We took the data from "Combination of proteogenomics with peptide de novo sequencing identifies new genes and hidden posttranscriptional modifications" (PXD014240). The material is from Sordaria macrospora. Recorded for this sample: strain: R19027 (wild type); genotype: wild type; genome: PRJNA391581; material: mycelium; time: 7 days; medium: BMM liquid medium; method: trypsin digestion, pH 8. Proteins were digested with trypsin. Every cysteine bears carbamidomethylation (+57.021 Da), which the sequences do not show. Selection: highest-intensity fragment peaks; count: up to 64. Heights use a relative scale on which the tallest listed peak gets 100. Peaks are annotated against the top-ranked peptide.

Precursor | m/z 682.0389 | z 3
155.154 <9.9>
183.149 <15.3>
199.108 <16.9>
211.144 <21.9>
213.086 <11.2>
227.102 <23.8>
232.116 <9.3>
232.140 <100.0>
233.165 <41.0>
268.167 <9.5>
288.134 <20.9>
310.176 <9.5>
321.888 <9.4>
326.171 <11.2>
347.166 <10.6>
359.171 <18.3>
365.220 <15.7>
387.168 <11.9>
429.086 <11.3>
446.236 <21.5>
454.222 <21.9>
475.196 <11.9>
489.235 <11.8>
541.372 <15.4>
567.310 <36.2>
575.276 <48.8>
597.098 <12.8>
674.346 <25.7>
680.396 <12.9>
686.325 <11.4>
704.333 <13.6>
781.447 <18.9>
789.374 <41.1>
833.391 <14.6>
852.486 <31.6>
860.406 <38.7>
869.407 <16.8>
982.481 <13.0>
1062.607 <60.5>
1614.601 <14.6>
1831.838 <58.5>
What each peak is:
199.108 y3^2+
233.165 a2
310.176 y2
454.222 y4
567.310 y5
680.396 y6
781.447 y7
852.486 y8
869.407 b8
982.481 b9
1062.607 y10
Top hit: LFSESFSALPLATLIGSKY
Confidence: 99%
Mods: none
Molecular formula: C97H150N20O28
Backbone bonds with an ion: 9 of 18
Source protein: Serine/threonine-protein phosphatase (SMACR_04499, A0A8S9A1T8)
Species: Sordaria macrospora
Order taken from the database: L1-A8, P10-L11, K18-Y19